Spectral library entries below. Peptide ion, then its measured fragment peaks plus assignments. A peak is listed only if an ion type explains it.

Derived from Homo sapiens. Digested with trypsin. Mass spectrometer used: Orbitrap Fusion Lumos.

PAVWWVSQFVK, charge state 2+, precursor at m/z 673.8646
1. 120.080 <44> = immonium F
2. 129.102 <16> = y1-H2O
3. 141.102 <53> = a2
4. 159.091 <50> = immonium W
5. 169.096 <100> = b2
6. 268.165 <65> = b3
7. 608.346 <33> = y5
8. 893.484 <81> = y7
9. 1079.567 <67> = y8
10. 1178.631 <31> = y9
Confidence: secure, 99%